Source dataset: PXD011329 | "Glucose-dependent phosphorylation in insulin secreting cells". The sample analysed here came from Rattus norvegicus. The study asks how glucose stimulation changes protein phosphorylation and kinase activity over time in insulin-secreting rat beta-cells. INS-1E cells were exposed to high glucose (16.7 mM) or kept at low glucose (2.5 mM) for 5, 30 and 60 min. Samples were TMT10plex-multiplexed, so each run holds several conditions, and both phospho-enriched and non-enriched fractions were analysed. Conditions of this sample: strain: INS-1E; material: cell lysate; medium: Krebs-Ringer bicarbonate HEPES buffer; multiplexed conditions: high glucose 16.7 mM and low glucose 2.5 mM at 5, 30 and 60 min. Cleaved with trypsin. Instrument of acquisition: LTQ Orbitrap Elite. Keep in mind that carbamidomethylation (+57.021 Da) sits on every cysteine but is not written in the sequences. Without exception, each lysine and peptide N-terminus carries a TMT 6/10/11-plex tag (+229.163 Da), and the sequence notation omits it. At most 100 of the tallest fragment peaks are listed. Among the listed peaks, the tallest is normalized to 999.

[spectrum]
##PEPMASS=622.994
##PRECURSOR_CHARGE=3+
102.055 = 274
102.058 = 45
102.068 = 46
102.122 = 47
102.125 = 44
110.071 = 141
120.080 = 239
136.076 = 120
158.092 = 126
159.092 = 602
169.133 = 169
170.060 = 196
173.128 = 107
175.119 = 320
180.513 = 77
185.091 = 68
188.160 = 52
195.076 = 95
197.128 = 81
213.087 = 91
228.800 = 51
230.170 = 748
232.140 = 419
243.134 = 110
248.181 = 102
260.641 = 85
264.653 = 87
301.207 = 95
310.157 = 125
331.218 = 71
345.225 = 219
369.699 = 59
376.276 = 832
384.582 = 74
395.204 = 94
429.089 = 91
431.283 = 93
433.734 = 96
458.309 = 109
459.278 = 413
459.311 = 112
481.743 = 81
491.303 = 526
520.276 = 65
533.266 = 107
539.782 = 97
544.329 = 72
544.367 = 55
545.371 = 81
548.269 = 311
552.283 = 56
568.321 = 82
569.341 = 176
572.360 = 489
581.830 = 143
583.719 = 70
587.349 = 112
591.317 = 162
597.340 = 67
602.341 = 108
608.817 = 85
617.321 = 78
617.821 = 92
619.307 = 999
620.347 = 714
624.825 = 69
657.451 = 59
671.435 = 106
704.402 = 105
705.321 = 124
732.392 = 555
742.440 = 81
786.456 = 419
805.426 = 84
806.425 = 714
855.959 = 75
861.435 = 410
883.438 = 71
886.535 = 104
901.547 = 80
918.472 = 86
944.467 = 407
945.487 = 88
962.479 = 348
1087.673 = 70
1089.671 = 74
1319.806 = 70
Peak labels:
ion	m/z
y1	376.276
y2	491.303
y3	620.347
y4	806.425
b1	301.207
b3	548.269
b4	619.307
b5	732.392
b6	861.435
b7	962.479
y3-H2O	602.341
y4-NH3++	395.204
b7-H2O	944.467
a3	520.276
a4	591.317
parent-NH3+++	617.321
internal-LE	243.134
E immonium	102.055
W immonium	159.092
cleaved tag	230.170
Peptide: ASCALETVWEDK [confident, 99%]
Theoretical neutral mass: 1865.9599 Da; Intensity explained: 51%; Backbone bonds with an ion: 10 of 11; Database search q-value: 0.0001